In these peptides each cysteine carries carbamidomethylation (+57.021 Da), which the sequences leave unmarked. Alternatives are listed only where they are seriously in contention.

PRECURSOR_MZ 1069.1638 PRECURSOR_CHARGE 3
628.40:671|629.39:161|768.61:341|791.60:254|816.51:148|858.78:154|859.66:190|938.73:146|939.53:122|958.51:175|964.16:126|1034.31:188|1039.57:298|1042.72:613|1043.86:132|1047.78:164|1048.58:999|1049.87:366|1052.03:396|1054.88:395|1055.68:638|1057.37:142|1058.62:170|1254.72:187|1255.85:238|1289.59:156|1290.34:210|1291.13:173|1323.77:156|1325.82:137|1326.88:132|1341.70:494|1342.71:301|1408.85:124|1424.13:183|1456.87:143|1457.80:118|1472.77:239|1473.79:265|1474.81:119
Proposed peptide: CDIDIRK[+43.0058]DLYANNVMSGGTTM[+15.9949]YPGIADR, less likely, 30% / [+43.0058]-CDIDIRKDLYANNVMSGGTTM[+15.9949]YPGIADR, less likely, 5%
The peaks do not settle the modification site.
Neutral mass: 3204.470 Da
What each peak is for the leading candidate: y6 = 628.40 | y7 = 791.60 | y9 = 1039.57 | y12 = 1254.72 | y13 = 1341.70 | y14 = 1472.77 | b22²⁺ = 1289.59 | y13-H2O = 1323.77 | y26-H2O²⁺ = 1456.87 | y6 13C = 629.39 | y13 13C = 1342.71 | y14 13C = 1473.79

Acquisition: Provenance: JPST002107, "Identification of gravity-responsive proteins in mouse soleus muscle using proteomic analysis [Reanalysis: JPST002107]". The sample was taken from Mus musculus. enzyme=trypsin. Data acquired on LTQ Orbitrap Elite. Expect fragment mass errors of up to 0.5 m/z.